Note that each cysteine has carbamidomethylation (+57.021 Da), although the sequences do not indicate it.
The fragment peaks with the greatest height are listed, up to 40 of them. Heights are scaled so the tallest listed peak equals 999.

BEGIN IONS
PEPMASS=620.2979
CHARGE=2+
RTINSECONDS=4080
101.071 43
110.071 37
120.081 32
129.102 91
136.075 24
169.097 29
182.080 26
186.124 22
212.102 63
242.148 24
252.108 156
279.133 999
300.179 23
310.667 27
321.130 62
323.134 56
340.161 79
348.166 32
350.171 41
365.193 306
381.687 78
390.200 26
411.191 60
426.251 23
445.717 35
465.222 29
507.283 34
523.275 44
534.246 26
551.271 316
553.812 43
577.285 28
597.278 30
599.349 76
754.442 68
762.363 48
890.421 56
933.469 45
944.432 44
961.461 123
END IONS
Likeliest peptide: NHLWPNQAPY
Reliability: 99%
Molecular formula: C58H78N16O15
Theoretical neutral mass: 1238.5833 Da
Precursor error: -1.6 ppm
Intensity explained: 78%
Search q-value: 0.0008
Protein's organism: Homo sapiens
Neutral mass: 1238.581 Da
Order taken from the database: N1-H2, P5-N6
Peak labels: y1 (182.08); y2 (279.13); y3 (350.17); b2 (252.11); b3 (365.19); b4 (551.27); b6 (762.36); b6^2 (381.69); b7 (890.42); b7^2 (445.72); b8 (961.46); b3-NH3 (348.17); b4-NH3 (534.25); b8-NH3 (944.43); a4 (523.28); a8 (933.47); AP internal (169.10); PN internal (212.10); PNQ internal (340.16); imm Q (101.07); imm H (110.07); imm Y (136.08)

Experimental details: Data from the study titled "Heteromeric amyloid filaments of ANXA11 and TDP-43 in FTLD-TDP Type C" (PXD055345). Species sampled: Homo sapiens. Sample details: material: prefrontal cortex, sarkosyl-insoluble filament extract; clinical group: FTLD-TDP type C; extract: sarkosyl-insoluble, chymotrypsin digest; fraction: 4. Proteolysis was carried out with chymotrypsin. Fragmentation: HCD; instrument: Q Exactive Plus.